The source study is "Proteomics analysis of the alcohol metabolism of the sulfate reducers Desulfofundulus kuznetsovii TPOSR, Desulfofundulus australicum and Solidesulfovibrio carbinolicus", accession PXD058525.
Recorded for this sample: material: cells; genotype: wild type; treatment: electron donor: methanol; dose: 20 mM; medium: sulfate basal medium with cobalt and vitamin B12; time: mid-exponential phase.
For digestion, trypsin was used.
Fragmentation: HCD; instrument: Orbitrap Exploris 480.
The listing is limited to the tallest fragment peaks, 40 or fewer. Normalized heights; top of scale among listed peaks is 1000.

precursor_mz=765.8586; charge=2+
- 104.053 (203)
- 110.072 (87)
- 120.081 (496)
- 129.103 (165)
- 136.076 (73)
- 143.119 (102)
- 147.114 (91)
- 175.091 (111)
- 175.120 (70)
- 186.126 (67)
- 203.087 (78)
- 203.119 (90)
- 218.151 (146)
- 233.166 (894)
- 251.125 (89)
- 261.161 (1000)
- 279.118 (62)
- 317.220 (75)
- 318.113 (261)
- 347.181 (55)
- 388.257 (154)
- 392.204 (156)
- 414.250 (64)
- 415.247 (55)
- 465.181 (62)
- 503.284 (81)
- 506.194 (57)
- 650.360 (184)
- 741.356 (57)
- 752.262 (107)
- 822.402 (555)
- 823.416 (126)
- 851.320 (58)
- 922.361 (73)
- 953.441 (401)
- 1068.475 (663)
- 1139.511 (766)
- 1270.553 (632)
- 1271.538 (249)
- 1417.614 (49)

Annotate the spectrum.
- 147.114: y1
- 218.151: y2
- 317.220: y3
- 388.257: y4
- 503.284: y5
- 650.360: y6
- 822.402: y8
- 953.441: y9
- 1068.475: y10
- 1139.511: y11
- 1270.553: y12
- 1417.614: y13
- 261.161: b2
- 392.204: b3
- 129.103: y1-H2O
- 233.166: a2
- 175.091: int MA-CO
- 203.087: int MA
- 251.125: int FM-CO
- 279.118: int FM
- 318.113: int MAD
- 465.181: int FMAD
- 104.053: immonium M
- 120.081: immonium F

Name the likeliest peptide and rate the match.
1. LFMADMGDFDAVAK (0.99)